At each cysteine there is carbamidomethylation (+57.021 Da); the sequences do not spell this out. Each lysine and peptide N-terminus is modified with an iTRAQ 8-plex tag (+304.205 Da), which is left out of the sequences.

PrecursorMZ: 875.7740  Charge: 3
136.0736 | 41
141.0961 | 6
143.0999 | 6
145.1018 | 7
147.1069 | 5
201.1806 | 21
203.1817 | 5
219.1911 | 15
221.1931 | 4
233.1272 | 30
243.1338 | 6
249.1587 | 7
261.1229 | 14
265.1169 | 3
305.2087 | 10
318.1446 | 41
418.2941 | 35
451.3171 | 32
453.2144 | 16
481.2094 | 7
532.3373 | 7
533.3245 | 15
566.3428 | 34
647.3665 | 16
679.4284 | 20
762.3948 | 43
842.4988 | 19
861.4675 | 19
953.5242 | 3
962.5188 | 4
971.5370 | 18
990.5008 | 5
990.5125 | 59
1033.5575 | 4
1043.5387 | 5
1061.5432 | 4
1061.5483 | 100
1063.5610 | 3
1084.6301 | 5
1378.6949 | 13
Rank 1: IN[Deamidated]NDVEAPYGYIEYLDK (65%); or INN[Deamidated]DVEAPYGYIEYLDK (35%)
Positional isomers that this scan does not fully resolve.
Precursor neutral mass: 2624.300 Da
Assigned peaks, assuming the first:
mz,ion
136.0736,immonium Y
233.1272,PY-CO internal
243.1338,IE internal
261.1229,PY internal
318.1446,PYG internal
418.2941,b1
451.3171,y1
481.2094,PYGY internal
533.3245,b2
566.3428,y2
647.3665,b3
679.4284,y3
762.3948,b4
842.4988,y4
861.4675,b5
953.5242,y5-H2O
971.5370,y5
990.5008,b6
1043.5387,b7-H2O
1061.5432,b7
1084.6301,y6
1378.6949,b10

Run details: Taxon: Arachis hypogaea. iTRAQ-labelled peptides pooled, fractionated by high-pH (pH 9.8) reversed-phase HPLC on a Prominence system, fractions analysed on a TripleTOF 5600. Experimental condition: run type: fraction series; material: shell; extract: high-pH reversed-phase peptide fraction; itraq channels: mixed treatment conditions. The digesting enzyme was trypsin. The mass spectrometer used for acquisition was TripleTOF 5600.